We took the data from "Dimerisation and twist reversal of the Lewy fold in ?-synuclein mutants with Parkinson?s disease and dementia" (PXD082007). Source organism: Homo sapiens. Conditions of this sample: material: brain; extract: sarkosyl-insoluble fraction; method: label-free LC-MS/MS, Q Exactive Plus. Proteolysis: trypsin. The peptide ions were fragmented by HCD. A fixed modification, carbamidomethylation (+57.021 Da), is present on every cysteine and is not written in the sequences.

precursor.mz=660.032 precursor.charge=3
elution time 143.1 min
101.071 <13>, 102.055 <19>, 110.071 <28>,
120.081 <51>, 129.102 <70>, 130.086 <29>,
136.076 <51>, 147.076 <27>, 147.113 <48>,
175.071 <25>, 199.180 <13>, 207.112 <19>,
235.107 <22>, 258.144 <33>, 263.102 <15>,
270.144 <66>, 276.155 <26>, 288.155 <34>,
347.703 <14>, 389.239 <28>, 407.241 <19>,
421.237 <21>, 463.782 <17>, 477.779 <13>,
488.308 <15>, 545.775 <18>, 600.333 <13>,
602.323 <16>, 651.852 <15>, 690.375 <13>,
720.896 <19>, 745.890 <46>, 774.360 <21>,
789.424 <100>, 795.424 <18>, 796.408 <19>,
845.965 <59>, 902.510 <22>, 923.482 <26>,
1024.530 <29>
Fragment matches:
mz,ion
147.113,y(1)
276.155,y(2)
389.239,y(3)
488.308,y(4)
923.482,y(8)
1024.530,y(9)
720.896,y(12)^2+
789.424,y(13)^2+
845.965,y(14)^2+
902.510,y(15)^2+
175.071,b(2)
288.155,b(3)
347.703,b(6)^2+
421.237,b(7)^2+
477.779,b(8)^2+
600.333,b(11)^2+
745.890,b(13)^2+
795.424,b(14)^2+
129.102,y(1)-H2O
130.086,y(1)-NH3
258.144,y(2)-H2O
270.144,b(3)-H2O
147.076,a(2)
101.071,imm. Q
102.055,imm. E
110.071,imm. H
120.081,imm. F
136.076,imm. Y
Best hit: SSLIHRFLTGSYQVLEK
Confidence: high, 99%
Formula: C90H144N24O26; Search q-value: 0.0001; Measured neutral mass: 1977.074 Da; Residues the ladder does not order: G10-S11, Y12-Q13